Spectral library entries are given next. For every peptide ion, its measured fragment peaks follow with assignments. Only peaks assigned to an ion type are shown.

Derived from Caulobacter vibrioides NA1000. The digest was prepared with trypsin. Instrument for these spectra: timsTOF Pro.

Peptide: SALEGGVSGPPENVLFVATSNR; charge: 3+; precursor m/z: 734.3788
• 1443.760 15.6 "y13"
• 1294.635 45.5 "b14"
• 1177.552 4.6 "b13-H2O"
• 965.484 4.3 "y19^2"
• 907.504 41.5 "y8"
• 794.413 100.0 "y7"
• 758.366 4.0 "b9"
• 750.888 5.2 "y14^2"
• 740.362 18.1 "b9-H2O"
• 713.383 5.5 "y13-H2O^2"
• 701.349 15.9 "b8"
• 683.340 7.3 "b8-H2O"
• 647.346 59.7 "y6"
• 629.347 6.5 "y6-H2O"
• 614.320 30.4 "b7"
• 548.278 92.5 "y5"
• 530.270 3.8 "y5-H2O"
• 515.245 5.2 "b6"
• 477.243 31.8 "y4"
• 458.233 4.2 "b5"
• 454.255 4.1 "y8^2"
• 440.210 4.0 "b5-H2O"
• 438.199 5.6 "int(PPEN)"
• 401.202 9.7 "b4"
• 376.195 6.4 "y3"
• 359.165 4.7 "y3-NH3"
• 272.159 4.6 "b3"
How sure: 0.99

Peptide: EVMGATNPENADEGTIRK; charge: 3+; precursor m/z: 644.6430
• 1703.803 50.4 "y16"
• 1685.781 27.8 "y16-H2O"
• 1572.763 65.2 "y15"
• 1554.744 8.9 "y15-H2O"
• 1444.705 30.5 "y13"
• 1343.663 26.7 "y12"
• 1229.613 100.0 "y11"
• 1211.587 8.3 "y11-H2O"
• 1132.562 5.7 "y10"
• 1003.517 12.0 "y9"
• 889.470 10.3 "y8"
• 818.433 10.7 "y7"
• 758.372 15.3 "y14^2"
• 714.342 2.6 "y13-NH3^2"
• 703.407 15.7 "y6"
• 703.308 2.4 "b7"
• 685.388 2.9 "y6-H2O"
• 672.334 14.5 "y12^2"
• 656.252 1.5 "int(PENADE)"
• 574.370 10.1 "y5"
• 568.608 6.5 "y16^3"
• 558.271 1.5 "y10-NH3^2"
• 557.780 2.6 "y10-H2O^2"
• 527.209 2.7 "int(PENAD)"
• 488.214 2.3 "b5"
• 470.200 1.4 "b5-H2O"
• 416.293 1.7 "y3"
• 412.180 3.7 "int(PENA)"
• 399.168 18.4 "b4-H2O"
• 361.153 2.1 "int(MGAT)"
• 352.207 1.3 "y6^2"
• 342.147 19.9 "b3-H2O"
• 303.214 2.2 "y2"
• 260.107 1.7 "int(MGA)"
• 230.116 1.7 "int(GAT)"
• 229.119 4.6 "b2"
• 201.121 2.0 "a2"
How sure: 0.99

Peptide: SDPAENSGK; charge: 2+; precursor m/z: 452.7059
• 702.330 3.0 "y7"
• 605.285 100.0 "y6"
• 534.252 16.9 "y5"
• 517.223 15.8 "y5-NH3"
• 405.214 8.9 "y4"
• 402.160 12.1 "int(AENS)"
• 351.673 28.5 "y7^2"
How sure: 0.99

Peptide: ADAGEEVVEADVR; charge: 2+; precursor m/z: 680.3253
• 1359.637 6.1 "parent"
• 1102.538 28.6 "y10"
• 1084.532 2.0 "y10-H2O"
• 1045.523 21.5 "y9"
• 1027.504 2.3 "y9-H2O"
• 971.432 2.6 "b10"
• 916.473 46.7 "y8"
• 900.398 2.0 "b9"
• 787.431 53.4 "y7"
• 771.357 6.4 "b8"
• 769.428 1.8 "y7-H2O"
• 688.361 100.0 "y6"
• 672.286 20.7 "b7"
• 671.314 3.2 "parent-H2O^2"
• 670.350 1.8 "y6-H2O"
• 654.274 6.0 "b7-H2O"
• 644.292 9.3 "a7"
• 589.293 49.7 "y5"
• 573.217 22.2 "b6"
• 572.268 2.3 "y5-NH3"
• 571.283 3.1 "y5-H2O"
• 555.203 7.3 "b6-H2O"
• 514.250 2.3 "y9-H2O^2"
• 460.253 16.3 "y4"
• 444.171 7.5 "b5"
• 443.224 2.1 "y4-NH3"
• 426.161 3.9 "b5-H2O"
• 389.214 7.4 "y3"
• 387.153 5.4 "int(AGEE)"
• 316.114 3.8 "int(GEE)"
• 315.131 6.6 "b4"
• 300.155 1.3 "int(VEA)"
• 274.190 7.0 "y2"
• 258.108 11.5 "b3"
• 244.093 5.2 "int(DAG)"
How sure: 0.99